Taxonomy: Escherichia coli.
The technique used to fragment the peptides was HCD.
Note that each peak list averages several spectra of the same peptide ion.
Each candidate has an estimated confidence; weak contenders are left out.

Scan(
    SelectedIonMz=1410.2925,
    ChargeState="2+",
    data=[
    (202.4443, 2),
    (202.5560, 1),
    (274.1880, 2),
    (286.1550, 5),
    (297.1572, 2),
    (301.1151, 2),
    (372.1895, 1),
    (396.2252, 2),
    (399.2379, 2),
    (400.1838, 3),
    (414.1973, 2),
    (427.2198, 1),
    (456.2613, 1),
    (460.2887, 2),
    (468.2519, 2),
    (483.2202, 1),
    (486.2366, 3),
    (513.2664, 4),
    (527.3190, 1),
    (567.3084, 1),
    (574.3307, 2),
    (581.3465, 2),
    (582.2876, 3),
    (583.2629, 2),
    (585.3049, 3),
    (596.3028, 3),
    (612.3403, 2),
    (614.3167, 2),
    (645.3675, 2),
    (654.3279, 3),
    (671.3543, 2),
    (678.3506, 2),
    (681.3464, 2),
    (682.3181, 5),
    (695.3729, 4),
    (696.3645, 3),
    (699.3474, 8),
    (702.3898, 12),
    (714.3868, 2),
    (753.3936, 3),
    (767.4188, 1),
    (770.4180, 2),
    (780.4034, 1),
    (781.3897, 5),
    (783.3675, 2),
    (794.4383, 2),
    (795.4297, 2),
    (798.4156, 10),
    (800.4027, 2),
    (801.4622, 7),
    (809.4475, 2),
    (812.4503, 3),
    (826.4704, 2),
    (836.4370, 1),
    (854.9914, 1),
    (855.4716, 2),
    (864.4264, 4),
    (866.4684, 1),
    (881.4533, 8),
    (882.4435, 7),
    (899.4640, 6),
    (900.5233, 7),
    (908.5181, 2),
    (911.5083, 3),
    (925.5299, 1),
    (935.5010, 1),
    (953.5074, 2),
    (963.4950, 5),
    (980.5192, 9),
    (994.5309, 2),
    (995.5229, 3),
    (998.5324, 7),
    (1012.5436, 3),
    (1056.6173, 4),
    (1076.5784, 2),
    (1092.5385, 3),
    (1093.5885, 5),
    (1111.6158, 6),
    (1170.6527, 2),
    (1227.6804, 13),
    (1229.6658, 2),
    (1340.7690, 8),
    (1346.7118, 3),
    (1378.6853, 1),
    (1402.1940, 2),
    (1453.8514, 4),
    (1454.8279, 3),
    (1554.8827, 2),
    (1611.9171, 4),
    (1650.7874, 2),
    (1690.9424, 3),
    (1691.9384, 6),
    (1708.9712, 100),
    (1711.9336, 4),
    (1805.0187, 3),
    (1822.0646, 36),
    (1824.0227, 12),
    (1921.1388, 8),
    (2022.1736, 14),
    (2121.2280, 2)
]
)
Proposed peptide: VWLGENVTVLPGTIIGNGVVVGANSVVR
Posterior probability: 99%
Other candidates: none in contention
Elemental formula: C127H211N35O37
Monoisotopic mass: 2818.5705 Da
Intensity explained: 70%
Backbone bonds with an ion: 22 of 27
Organism: Escherichia coli
Stretches of unproven order: V1-W2, G12-T13, G18-V19, S25-V26, V27-R28
Annotation: 274.1880: y2 | 286.1550: b2 | 301.1151: internal GEN | 372.1895: internal ANSV | 399.2379: b3 | 400.1838: internal GENV | 414.1973: internal LGEN | 456.2613: b4 | 460.2887: y4 | 486.2366: internal WLGE | 574.3307: y5 | 585.3049: b5 | 645.3675: y6 | 671.3543: a6 | 682.3181: b6-NH3 | 699.3474: b6 | 702.3898: y7 | 770.4180: a7 | 780.4034: b7-H2O | 781.3897: b7-NH3 | 798.4156: b7 | 801.4622: y8 | 854.9914: y18++ | 881.4533: b8-H2O | 882.4435: b8-NH3 | 899.4640: b8 | 900.5233: y9 | 980.5192: b9-H2O | 998.5324: b9 | 1056.6173: y11 | 1111.6158: b10 | 1170.6527: y12 | 1227.6804: y13 | 1340.7690: y14 | 1453.8514: y15 | 1611.9171: y17 | 1691.9384: y18-NH3 | 1708.9712: y18 | 1805.0187: y19-NH3 | 1822.0646: y19 | 1921.1388: y20 | 2022.1736: y21 | 2121.2280: y22